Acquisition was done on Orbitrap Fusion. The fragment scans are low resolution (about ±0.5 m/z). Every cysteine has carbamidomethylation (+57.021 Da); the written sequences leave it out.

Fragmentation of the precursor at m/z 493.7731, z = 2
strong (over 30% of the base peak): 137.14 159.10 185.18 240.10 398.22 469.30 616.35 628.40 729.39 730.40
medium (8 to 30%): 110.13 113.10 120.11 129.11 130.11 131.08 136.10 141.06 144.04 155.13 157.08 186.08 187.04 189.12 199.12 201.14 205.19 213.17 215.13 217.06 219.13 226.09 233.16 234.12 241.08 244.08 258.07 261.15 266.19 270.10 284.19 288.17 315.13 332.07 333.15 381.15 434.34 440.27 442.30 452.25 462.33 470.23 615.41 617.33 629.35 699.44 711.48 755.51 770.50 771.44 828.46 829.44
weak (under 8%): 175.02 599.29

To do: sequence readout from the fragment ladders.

The precursor at m/z 493.7731, charge 2+, has a neutral mass of 985.532 Da.

The y ladder begins at 19.018 (water plus a proton) and is read from the C-terminus:
y? 155.13: +136.11 = an open gap
y? 284.19: +129.06 = E
y? 398.22: +114.03 = N
y? 469.30: +71.08 = A
y? 616.35: +147.05 = F
y? 729.39: +113.04 = L/I
y? 828.46: +99.07 = V
Mass difference, last y ion to MH+: 158.08 = perhaps A + S, or G + T (order unknown)

b ions read from the N-terminal end; the starting point is a proton (1.007):
b2 159.10: +158.09 = perhaps A + S, or G + T (order unknown)
b3 258.07: +98.97 = V

Combined: <158.09>VLFANE<136.11>. These steps give only the mass of each gap. I and L are not distinguished.

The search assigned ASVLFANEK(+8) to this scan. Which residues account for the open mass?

158.09 Da is AS, whose residues add up to 158.069.
136.11 Da is K(+8), whose residues add up to 136.109.
The whole peptide comes to 985.532 Da, against 985.532 measured.

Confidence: very high, 99%
Fragment matches: Imm-F at 120.11 | a2 at 131.08 | y1-H2O at 137.14 | b2-H2O at 141.06 | y1 at 155.13 | b2 at 159.10 | b3-H2O at 240.10 | b3 at 258.07 | y2-H2O at 266.19 | y2 at 284.19 | y3 at 398.22 | y4-NH3 at 452.25 | y4 at 469.30 | y4 iso1 at 470.23 | y5-NH3 at 599.29 | y5 at 616.35 | y5 iso1 at 617.33 | y6 at 729.39 | y6 iso1 at 730.40 | y7 at 828.46 | y7 iso1 at 829.44